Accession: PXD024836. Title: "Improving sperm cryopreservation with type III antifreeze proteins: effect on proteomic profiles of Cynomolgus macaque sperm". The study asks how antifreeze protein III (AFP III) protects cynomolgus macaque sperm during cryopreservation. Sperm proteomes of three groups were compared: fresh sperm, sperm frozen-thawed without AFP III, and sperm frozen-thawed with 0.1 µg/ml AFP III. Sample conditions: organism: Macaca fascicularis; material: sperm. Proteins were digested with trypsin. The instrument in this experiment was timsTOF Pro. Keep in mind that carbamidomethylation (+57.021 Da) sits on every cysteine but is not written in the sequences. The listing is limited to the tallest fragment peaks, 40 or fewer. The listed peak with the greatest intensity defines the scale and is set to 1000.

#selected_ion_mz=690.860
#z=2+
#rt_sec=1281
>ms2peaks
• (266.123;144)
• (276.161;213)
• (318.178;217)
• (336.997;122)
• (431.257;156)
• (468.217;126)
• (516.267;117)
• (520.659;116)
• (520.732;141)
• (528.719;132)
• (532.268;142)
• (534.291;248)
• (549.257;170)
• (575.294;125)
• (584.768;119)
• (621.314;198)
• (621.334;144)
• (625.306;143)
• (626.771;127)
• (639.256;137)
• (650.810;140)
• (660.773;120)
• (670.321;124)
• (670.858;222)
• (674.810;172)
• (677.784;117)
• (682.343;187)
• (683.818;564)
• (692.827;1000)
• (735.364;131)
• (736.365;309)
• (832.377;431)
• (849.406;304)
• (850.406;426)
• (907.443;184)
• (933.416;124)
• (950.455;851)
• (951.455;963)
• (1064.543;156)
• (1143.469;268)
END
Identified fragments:
276.161 → y(2) +TR
534.291 → y(4) +SK[Carbamyl]
621.334 → y(5) +S
735.364 → y(6) +N
849.406 → y(7) +N
950.455 → y(8) +T
532.268 → y(9) 2+ +I
318.178 → b(3) +LGF
431.257 → b(4) +I
832.377 → y(7)-NH3
933.416 → y(8)-NH3
625.306 → y(11)-H2O 2+
682.343 → precursor-NH3 2+
951.455 → y(8) 13C
Candidates, best first: {"LGFITNNSSK[Carbamyl]TR": "probable, 85%"}
PTMs: carbamylation on K10; Chemical formula: C58H97N19O20; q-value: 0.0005; Order not shown by the fragments: L1-F3, S9-K10, T11-R12